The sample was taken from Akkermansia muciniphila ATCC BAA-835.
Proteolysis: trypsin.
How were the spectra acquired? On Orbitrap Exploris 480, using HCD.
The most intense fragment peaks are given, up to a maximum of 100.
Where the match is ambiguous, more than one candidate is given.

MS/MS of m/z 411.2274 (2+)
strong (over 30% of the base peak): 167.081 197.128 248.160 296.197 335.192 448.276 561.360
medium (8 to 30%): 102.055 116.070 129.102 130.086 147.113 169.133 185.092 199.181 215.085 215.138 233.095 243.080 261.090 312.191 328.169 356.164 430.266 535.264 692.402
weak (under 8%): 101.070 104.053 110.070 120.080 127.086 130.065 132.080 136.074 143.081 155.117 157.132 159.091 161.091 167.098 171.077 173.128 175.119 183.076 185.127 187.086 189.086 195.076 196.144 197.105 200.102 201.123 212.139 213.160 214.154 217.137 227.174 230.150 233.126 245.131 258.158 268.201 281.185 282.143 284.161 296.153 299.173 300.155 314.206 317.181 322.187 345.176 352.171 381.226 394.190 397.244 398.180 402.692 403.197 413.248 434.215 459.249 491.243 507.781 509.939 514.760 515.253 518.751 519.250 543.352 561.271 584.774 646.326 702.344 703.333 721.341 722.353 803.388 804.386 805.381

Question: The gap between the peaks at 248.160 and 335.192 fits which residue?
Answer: Difference 87.032, in line with serine (S) (residue mass 87.032).

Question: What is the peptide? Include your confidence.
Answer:
- EMILSTK (confident)

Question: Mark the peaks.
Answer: 102.055 a1, 104.053 immonium M, 129.102 y1-H2O, 130.086 y1-NH3, 147.113 y1, 161.091 int ST-CO, 171.077 int ST-H2O, 173.128 int LS-CO, 189.086 int ST, 199.181 int IL-CO, 201.123 int LS, 217.137 int MI-CO, 227.174 int IL, 230.150 y2-H2O, 233.095 a2, 243.080 b2-H2O, 245.131 int MI, 248.160 y2, 261.090 b2, 281.185 y5^2, 296.197 int ILS-H2O, 314.206 int ILS, 317.181 y3-H2O, 335.192 y3, 356.164 b3-H2O, 430.266 y4-H2O, 448.276 y4, 543.352 y5-H2O, 561.360 y5, 692.402 y6